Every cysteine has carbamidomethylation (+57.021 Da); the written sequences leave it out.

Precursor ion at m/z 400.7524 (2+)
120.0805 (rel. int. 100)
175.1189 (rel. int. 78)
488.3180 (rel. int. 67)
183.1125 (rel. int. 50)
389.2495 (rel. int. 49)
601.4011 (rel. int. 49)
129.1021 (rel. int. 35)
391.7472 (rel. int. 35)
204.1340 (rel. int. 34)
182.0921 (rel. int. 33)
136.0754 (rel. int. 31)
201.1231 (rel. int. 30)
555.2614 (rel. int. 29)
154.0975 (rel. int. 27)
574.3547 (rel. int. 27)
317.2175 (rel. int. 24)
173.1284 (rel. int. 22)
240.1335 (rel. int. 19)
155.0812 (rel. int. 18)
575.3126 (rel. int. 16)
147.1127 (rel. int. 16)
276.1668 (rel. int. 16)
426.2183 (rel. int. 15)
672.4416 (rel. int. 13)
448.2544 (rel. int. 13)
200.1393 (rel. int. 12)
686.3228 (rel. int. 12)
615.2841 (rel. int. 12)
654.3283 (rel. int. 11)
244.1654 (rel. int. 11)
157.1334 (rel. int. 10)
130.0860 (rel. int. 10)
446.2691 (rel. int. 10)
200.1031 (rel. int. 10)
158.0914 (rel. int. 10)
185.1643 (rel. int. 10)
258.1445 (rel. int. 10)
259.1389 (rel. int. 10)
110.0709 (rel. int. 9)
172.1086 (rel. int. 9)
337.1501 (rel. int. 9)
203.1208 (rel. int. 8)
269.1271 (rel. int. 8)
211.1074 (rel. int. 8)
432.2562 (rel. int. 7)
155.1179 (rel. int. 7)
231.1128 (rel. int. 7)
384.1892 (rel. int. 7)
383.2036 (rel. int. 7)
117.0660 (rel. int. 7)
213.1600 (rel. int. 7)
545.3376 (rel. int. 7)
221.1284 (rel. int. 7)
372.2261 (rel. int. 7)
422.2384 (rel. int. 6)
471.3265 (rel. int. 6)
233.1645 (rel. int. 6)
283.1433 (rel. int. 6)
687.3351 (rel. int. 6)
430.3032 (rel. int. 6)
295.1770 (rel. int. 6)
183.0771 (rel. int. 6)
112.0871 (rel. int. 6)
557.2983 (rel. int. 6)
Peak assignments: y1 = 175.1189 | y2 = 276.1668 | y3 = 389.2495 | y4 = 488.3180 | y5 = 601.4011 | y6 = 672.4416 | b2 = 200.1031 | y1-NH3 = 158.0914 | y2-NH3 = 259.1389 | y3-NH3 = 372.2261 | b2-H2O = 182.0921 | b2-NH3 = 183.0771 | b3-H2O = 295.1770 | a2 = 172.1086 | precursor-H2O++ = 391.7472 | Imm-R-NH3 = 112.0871
Peptide matches:
1) QAIVLTR - confident, 99%
Monoisotopic mass: 799.4916 Da
Error: -1.7 ppm
Intensity explained: 34%
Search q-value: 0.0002
Source protein: Condensin complex subunit 1 (Ncapd2, Q8K2Z4)
Residues: 529-535
Species: Mus musculus

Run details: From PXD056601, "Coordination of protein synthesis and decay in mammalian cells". Organism: Mus musculus. Proteins were cut into peptides with trypsin. Precursors were fragmented using HCD; instrument: Orbitrap Exploris 480.